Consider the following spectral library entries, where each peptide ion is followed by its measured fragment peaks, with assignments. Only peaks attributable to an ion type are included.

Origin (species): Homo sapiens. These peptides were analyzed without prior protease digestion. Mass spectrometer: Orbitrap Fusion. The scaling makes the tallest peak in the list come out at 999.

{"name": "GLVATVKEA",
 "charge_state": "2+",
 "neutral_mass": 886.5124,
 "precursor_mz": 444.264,
 "m_z": [84.081, 86.097, 90.055, 143.118, 155.082, 171.113, 173.092, 173.129, 185.165, 201.087, 201.124, 213.160, 219.098, 228.171, 240.135, 254.150, 258.145, 270.182, 272.161, 329.219, 341.219, 347.193, 357.214, 371.229, 399.740, 400.255, 424.256, 442.267, 446.261, 458.261, 523.324, 529.299, 541.335, 547.309, 600.335, 618.346, 669.430, 699.403, 717.414, 770.482, 798.472, 887.520],
 "h": [194, 466, 68, 820, 28, 564, 37, 91, 182, 111, 37, 138, 57, 130, 74, 140, 26, 353, 60, 26, 124, 348, 24, 78, 26, 37, 27, 52, 180, 84, 89, 164, 57, 545, 129, 999, 36, 316, 918, 48, 155, 317],
 "ion": ["K-NH3 immonium", "L/I immonium", "y1", "a2", "AT-H2O internal", "b2", "AT internal", "TV-CO internal", "LV-CO internal", "y2-H2O", "TV internal", "LV internal", "y2", "VK internal", "KE-H2O internal", "VAT-H2O internal", "KE internal", "b3", "VAT internal", "TVK internal", "b4", "y3", "VKE internal", "VATV internal", "b8²⁺", "ATVK internal", "b5-H2O", "b5", "y4", "TVKE internal", "b6-H2O", "y5-H2O", "b6", "y5", "y6-H2O", "y6", "b7", "y7-H2O", "y7", "a8", "b8", "p"]}
Confidence: 99%

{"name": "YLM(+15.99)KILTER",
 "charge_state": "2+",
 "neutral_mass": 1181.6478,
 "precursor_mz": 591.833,
 "m_z": [136.075, 175.119, 249.160, 277.154, 405.209, 518.294, 631.378, 759.471, 842.510, 906.508, 1019.591, 1182.658],
 "h": [38, 14, 33, 14, 12, 40, 57, 57, 68, 46, 18, 999],
 "ion": ["Y immonium", "y1", "a2", "b2", "y3", "y4", "y5", "y6", "y7-CH4SO", "y7", "y8", "p"]}
Confidence: 99%

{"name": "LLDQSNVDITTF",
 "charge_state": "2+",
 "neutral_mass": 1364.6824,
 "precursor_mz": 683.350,
 "m_z": [120.080, 166.086, 199.180, 227.175, 249.123, 267.134, 368.182, 596.290, 671.338, 753.378, 770.405, 885.432, 998.515, 1099.562, 1200.608],
 "h": [295, 558, 556, 346, 108, 999, 92, 51, 52, 49, 102, 144, 184, 118, 44],
 "ion": ["F immonium", "y1", "a2", "b2", "y2-H2O", "y2", "y3", "y5", "b6", "b7-NH3", "b7", "b8", "b9", "b10", "b11"]}
Confidence: 99%

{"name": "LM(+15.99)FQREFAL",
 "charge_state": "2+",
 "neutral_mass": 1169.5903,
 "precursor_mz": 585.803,
 "m_z": [84.044, 86.096, 120.080, 132.101, 197.128, 203.139, 233.132, 261.126, 411.202, 484.737, 553.802, 635.352, 763.406, 821.397, 910.479, 968.465, 993.516, 1039.509, 1170.599],
 "h": [15, 93, 43, 32, 17, 18, 18, 33, 19, 16, 15, 19, 19, 18, 192, 47, 15, 142, 999],
 "ion": ["E-H2O immonium", "L/I immonium", "F immonium", "y1", "b2-CH4SO", "y2", "a2", "b2", "b6²⁺", "b7²⁺", "p-CH4SO²⁺", "y5", "y6", "b6", "y7", "b7", "y8-CH4SO", "b8", "p"]}
Confidence: 99%

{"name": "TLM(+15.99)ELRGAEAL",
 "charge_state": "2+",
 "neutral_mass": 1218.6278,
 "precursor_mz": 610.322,
 "m_z": [86.096, 132.101, 187.144, 203.139, 215.139, 503.258, 509.258, 616.341, 729.425, 858.469, 888.462, 941.508, 1005.507, 1017.505, 1088.540, 1219.638],
 "h": [42, 25, 130, 32, 34, 20, 21, 13, 50, 66, 27, 90, 161, 114, 114, 999],
 "ion": ["L/I immonium", "y1", "a2", "y2", "b2", "y9²⁺", "b9²⁺", "y6", "y7", "y8", "b8", "y9-CH4SO", "y9", "b9", "b10", "p"]}
Confidence: 99%

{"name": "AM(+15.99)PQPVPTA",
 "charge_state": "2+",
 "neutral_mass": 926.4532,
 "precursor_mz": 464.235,
 "m_z": [84.044, 155.081, 171.113, 181.097, 191.103, 199.108, 219.080, 226.119, 270.145, 288.156, 316.132, 323.172, 373.154, 422.240, 444.191, 466.267, 484.277, 541.245, 576.315, 612.320, 640.312, 691.377, 709.386, 737.362, 838.417],
 "h": [22, 25, 145, 31, 125, 235, 262, 522, 165, 972, 20, 63, 24, 398, 246, 33, 87, 62, 110, 23, 999, 211, 114, 57, 70],
 "ion": ["Q-NH3 immonium", "b2-CH4SO", "PT-CO internal", "PT-H2O internal", "y2", "PT internal", "b2", "PQ internal", "y3-H2O", "y3", "b3", "PQP internal", "M(+15.99)PQ internal", "PQPV internal", "b4", "y5-H2O", "y5", "b5", "b6-CH4SO", "a6", "b6", "y7-H2O", "y7", "b7", "b8"]}
Confidence: 99%